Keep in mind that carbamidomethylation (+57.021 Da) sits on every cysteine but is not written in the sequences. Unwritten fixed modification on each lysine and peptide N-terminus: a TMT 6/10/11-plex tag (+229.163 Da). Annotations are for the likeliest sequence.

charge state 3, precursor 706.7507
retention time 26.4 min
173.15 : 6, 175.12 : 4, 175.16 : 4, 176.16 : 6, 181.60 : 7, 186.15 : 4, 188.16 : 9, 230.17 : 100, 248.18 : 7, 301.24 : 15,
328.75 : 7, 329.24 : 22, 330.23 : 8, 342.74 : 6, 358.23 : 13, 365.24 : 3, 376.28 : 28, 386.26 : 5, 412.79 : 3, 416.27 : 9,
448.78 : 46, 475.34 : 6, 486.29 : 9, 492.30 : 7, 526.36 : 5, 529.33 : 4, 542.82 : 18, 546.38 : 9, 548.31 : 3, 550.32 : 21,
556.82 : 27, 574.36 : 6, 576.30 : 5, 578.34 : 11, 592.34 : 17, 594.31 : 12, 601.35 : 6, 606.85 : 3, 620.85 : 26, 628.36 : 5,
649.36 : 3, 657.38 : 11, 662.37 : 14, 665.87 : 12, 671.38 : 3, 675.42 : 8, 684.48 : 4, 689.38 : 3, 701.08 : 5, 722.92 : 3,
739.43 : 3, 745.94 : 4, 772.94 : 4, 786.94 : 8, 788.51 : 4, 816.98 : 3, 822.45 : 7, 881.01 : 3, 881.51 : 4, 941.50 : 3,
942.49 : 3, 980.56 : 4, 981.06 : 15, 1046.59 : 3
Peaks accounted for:
y(1) 376.28
y(2) 475.34
y(3) 546.38
y(4) 675.42
y(5) 788.51
y(7) 1046.59
y(9)²⁺ 745.94
y(11)²⁺ 816.98
y(12)²⁺ 881.01
b(1) 358.23
b(2) 486.29
b(4) 628.36
b(7)²⁺ 601.35
b(8)²⁺ 665.87
b(10)²⁺ 786.94
b(11)²⁺ 822.45
b(7)-H2O²⁺ 592.34
a(1) 330.23
a(3) 529.33
p-NH3³⁺ 701.08
tag ion 230.17
y(12)²⁺ 13C 881.51
Candidate peptides:
#1 QQAASKEELEAVK, probability 0.99
Mods: only the fixed ones; Chemical formula: C84[13C]12H163N20[15N]3O29; Calculated mass: 2117.2301 Da; Precursor mass error: +0.1 ppm; Matched intensity: 41%; Protein match: RAB GTPase activating protein 1-like (Rabgap1l, A0A8I6AXS5); Location: 923-935; Order taken from the database: S5-K6

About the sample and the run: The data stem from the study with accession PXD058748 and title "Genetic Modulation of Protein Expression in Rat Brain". Source species: Rattus norvegicus. Sample conditions: material: whole brain. The peptides result from digestion with trypsin. The measurements used Orbitrap Fusion as the mass spectrometer and HCD for fragmentation.